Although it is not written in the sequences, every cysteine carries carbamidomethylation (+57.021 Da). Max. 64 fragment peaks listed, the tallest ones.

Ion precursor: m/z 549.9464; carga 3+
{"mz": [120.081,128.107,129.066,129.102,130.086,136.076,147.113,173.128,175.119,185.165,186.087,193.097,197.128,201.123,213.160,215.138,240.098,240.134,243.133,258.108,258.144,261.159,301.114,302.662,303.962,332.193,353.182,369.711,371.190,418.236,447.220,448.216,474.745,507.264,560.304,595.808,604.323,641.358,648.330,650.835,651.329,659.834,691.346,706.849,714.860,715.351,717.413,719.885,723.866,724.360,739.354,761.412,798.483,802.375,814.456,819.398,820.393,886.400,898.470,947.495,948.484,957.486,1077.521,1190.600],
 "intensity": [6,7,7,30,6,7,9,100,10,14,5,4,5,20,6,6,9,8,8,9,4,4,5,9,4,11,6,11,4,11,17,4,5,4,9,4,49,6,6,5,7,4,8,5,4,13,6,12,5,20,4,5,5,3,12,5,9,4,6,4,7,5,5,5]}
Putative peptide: SIEQLEKEMLN[Deamidated]GQK (confident)
Formula: C69H118N18O26S
Theoretical neutral mass: 1646.8185 Da
Mass error: -0.7 ppm
Explained intensity: 58%
Bond coverage: 11 of 13
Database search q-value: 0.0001
From protein: Glycerol-3-phosphate dehydrogenase [NAD(+)], cytoplasmic (Gpd1, P13707)
Residues: 283-296
Taxon: Mus musculus
Annotated peaks: a2 (173.128) | y1-H2O (129.102) | y12(2+) (724.360) | b2 (201.123) | y4 (447.220) | y12-H2O(2+) (715.351) | y3 (332.193) | y7 (820.393) | int. EQ-H2O (240.098) | y5 (560.304) | int. EQ (258.108) | y1 (147.113) | int. IE (243.133) | y6 (691.346) | y8 (948.484) | y11-NH3(2+) (651.329) | int. IE-CO (215.138) | y1-NH3 (130.086) | int. IEQ-H2O (353.182) | b8 (957.486) | int. GQ (186.087) | y8(2+) (474.745) | y10 (1190.600) | y11-H2O(2+) (650.835) | y9 (1077.521) | int. N[Deamidated]GQ (301.114) | y10(2+) (595.808) | y11(2+) (659.834) | y2-NH3 (258.144) | int. IEQ (371.190) | y7-H2O (802.375)

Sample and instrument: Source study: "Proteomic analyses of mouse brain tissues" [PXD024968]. Sample: Mus musculus. Digestion of the proteins employed trypsin. Instrument: Q Exactive HF; fragmentation: HCD.